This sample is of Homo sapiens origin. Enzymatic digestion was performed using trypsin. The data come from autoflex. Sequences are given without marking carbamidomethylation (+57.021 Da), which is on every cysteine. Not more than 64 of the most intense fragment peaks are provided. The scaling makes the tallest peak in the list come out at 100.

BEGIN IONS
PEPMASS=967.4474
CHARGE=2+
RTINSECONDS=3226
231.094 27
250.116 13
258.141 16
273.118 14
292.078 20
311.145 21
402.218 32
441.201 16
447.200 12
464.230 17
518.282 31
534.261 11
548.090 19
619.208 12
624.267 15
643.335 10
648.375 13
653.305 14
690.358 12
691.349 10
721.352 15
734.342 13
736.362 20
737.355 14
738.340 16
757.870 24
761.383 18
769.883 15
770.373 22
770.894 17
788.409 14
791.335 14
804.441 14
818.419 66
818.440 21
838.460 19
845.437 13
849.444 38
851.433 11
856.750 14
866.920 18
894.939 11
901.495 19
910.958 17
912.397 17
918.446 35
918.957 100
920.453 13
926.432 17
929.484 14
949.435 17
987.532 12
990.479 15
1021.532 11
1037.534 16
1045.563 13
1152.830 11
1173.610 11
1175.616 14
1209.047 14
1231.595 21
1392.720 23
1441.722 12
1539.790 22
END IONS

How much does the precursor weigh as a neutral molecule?
Computed: 1932.880 Da. Method: (m/z − 1.00728) × 2.

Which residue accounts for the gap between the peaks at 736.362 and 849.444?
The residue matching the gap of 113.082 is leucine or isoleucine (L/I), residue mass 113.084.

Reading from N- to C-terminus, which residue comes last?
Lysine (K)

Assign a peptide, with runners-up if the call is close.
MS(+79.97)PPPGNAGPVIMSIEEK - secure

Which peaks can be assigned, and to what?
258.141 y2-H2O
518.282 y4
534.261 int. PPPGNA
734.342 b8-H3PO4
736.362 y6
761.383 y15-NH3²⁺
769.883 y15²⁺
791.335 b9-H3PO4
818.419 y16²⁺
849.444 y7
918.446 p-H3PO4²⁺
1045.563 y9
1173.610 y11
1231.595 b13-H3PO4
1441.722 y14

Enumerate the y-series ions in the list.
y4, y6, y7, y9, y11, y14, y15 and y16.